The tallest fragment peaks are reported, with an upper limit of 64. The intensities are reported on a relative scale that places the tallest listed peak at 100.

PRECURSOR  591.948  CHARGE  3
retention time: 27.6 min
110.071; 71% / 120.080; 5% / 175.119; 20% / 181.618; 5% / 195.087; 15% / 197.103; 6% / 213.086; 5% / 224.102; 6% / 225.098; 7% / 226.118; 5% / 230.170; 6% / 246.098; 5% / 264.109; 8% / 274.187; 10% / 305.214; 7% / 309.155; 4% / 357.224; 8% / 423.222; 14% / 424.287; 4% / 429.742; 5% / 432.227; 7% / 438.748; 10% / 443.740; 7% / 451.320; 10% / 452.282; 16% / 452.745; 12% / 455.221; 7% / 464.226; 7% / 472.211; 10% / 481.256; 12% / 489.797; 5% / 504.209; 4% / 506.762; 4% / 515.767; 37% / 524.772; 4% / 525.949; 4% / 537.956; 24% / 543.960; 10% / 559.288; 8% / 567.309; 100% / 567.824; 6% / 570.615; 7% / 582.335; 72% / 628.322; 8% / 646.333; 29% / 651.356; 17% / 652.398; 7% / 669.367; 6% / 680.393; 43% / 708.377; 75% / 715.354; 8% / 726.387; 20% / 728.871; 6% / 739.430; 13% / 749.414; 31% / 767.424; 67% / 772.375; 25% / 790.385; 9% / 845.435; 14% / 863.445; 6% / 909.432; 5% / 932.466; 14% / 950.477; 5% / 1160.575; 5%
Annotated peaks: 110.07: Imm-H; 120.08: Imm-F; 175.12: y1; 195.09: internal HG; 197.10: internal SH-28; 225.10: internal SH; 226.12: internal PQ; 274.19: y2; 305.21: whole tag; 357.22: y3-64; 424.29: a1; 443.74: b5-18^2; 452.28: b1; 452.75: b5^2; 455.22: y8-98^2; 472.21: y8-64^2; 481.26: b6^2; 504.21: y8^2; 515.77: b7-98^2; 559.29: p-98^3; 567.31: b2; 570.62: p-64^3; 582.34: y5-64; 628.32: b9-98^2; 646.33: y5; 652.40: a3; 680.39: b3; 715.35: y6-98; 739.43: a4; 749.41: b4-18; 767.42: b4; 772.38: y7-98; 909.43: y8-98
Candidate: [TMTpro]-FDLSHGS[Phospho]PQM[Oxidation]VR
Conf.: 99%
PTMs: a TMTpro tag on the N-terminus, phosphorylation on S7 and oxidation on M10; Chemical formula: C67[13C]7H118N19[15N]2O25PS; Intensity explained: 67%; Source protein: Kinase suppressor of Ras 1 (KSR1, Q8IVT5); Residues whose order the peaks leave open: P8-M10

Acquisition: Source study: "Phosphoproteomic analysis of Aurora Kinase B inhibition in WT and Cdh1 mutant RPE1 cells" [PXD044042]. Sample origin: Homo sapiens. Sample conditions: strain: RPE1; material: cells; tmt mix: wild type and Cdh1 mutant, barasertib and untreated. The peptides come from proteins digested with trypsin. Fragment spectra were generated by HCD and measured on Orbitrap Eclipse.